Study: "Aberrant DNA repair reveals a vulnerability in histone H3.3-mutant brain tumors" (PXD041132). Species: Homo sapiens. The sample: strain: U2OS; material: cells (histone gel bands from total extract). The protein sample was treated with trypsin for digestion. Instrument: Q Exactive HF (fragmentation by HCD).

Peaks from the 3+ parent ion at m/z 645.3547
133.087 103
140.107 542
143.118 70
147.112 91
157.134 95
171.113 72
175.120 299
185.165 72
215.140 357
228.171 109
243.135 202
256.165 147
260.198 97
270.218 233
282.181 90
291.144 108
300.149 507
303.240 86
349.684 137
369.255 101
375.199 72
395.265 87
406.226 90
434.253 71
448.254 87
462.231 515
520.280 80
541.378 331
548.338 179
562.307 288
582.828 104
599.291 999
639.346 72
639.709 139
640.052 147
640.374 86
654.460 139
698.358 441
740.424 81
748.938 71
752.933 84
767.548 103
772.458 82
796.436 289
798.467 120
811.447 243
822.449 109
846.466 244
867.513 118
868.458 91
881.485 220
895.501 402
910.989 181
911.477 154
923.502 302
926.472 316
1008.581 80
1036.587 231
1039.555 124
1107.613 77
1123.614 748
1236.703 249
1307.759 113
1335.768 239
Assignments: 143.118 internal-AV-CO; 171.113 internal-AV; 175.120 y1; 215.140 a2; 243.135 b2; 291.144 y5-H2O 2+; 300.149 y5 2+; 349.684 y6 2+; 375.199 y3; 406.226 y7 2+; 448.254 b9 2+; 462.231 y4; 520.280 y9 2+; 562.307 b11 2+; 599.291 y5; 639.346 p-H2O 3+; 698.358 y6; 796.436 b8; 811.447 y7; 846.466 y16 2+; 867.513 a9; 895.501 b9; 910.989 y17 2+; 926.472 y8; 1008.581 b10; 1039.555 y9; 1123.614 b11; 1236.703 b12; 1335.768 b13
Peptide call: LEAARPSAVLDLVHSAER
Probability correct: 0.99
Calculated monoisotopic mass: 1933.0381 Da; Error: +2.1 ppm; Share of listed intensity explained: 61%; Backbone bonds with an ion: 11 of 17; From protein: Cytoplasmic tRNA 2-thiolation protein 1 (CTU1, Q7Z7A3); Protein positions: 255-272; Species: Homo sapiens; Residues the ladder does not order: A3-A8, A16-E17